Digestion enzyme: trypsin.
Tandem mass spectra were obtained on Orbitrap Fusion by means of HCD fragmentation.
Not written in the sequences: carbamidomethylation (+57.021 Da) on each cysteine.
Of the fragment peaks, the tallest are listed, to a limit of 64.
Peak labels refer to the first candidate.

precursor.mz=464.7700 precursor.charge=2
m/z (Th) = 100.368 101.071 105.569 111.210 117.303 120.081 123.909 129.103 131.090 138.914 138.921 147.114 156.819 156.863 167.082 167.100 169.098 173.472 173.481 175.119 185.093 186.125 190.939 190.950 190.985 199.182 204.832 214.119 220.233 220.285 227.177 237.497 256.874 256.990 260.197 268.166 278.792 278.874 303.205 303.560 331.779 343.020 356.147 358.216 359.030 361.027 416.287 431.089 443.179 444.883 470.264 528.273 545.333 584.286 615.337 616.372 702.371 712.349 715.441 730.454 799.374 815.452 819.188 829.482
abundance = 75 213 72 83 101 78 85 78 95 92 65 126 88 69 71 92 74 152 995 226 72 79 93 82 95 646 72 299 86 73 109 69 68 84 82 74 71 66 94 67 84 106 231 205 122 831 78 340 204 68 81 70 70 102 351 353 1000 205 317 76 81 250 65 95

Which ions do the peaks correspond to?
- 147.114: y1 +K
- 260.197: y2 +L
- 615.337: y5 +PEE
- 702.371: y6 +S
- 815.452: y7 +L
- 227.177: b2 +IL
- 129.103: y1-H2O
- 199.182: a2
- 356.147: internal PEE
- 443.179: internal SPEE

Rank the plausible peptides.
ILSPEELK (98%)